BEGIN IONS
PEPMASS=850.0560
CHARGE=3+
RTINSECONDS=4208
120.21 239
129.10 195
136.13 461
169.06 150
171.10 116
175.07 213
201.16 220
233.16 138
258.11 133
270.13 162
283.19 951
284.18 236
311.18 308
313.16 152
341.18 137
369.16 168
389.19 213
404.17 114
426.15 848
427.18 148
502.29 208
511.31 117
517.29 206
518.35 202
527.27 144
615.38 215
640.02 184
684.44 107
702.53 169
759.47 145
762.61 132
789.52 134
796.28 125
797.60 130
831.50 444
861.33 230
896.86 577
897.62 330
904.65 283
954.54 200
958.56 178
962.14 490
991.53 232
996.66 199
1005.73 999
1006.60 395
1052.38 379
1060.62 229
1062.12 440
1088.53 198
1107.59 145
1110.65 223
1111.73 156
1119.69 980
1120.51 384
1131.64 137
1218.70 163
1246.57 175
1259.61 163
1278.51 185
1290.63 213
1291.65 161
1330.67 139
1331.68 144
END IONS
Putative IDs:
- FYDLSDSDSDLSDEESKILNQK (high)
Mods: none; Chemical formula: C108H166N26O45; Calculated monoisotopic mass: 2547.1500 Da; Mass error: -1.5 ppm; Share of listed intensity explained: 51%; From protein: ESF1, nucleolar pre-rRNA processing protein, homolog (S. cerevisiae) (Esf1, B2RXU2); Location: 71-92; Organism: Mus musculus; Measured neutral mass: 2547.146 Da
Peak identities: {"y3+": 389.19, "y4+": 502.29, "y5+": 615.38, "y9+": 1088.53, "y11+": 1290.63, "y12++": 702.53, "y15++": 861.33, "y16++": 904.65, "y17++": 962.14, "y18++": 1005.73, "y19++": 1062.12, "y20++": 1119.69, "b2+": 311.18, "b3+": 426.15, "y1-H2O+": 129.10, "y2-NH3+": 258.11, "y20-H2O++": 1110.65, "b17-H2O++": 958.56, "a2+": 283.19, "immonium F": 120.21, "immonium Y": 136.13, "b3+ M+1": 427.18, "y11+ M+1": 1291.65}

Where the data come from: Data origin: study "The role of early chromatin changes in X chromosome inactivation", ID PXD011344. The sample comes from Mus musculus. Conditions of this sample: strain: TX1072 female embryonic stem cell line or derived clone; material: embryonic stem cell nuclear extract; extract: anti-FLAG immunoprecipitation, on-bead digest. Digestion enzyme: trypsin. The instrument in this experiment was Orbitrap Fusion; ions were fragmented by HCD. Low-resolution MS/MS; allow 0.5 m/z on fragment masses.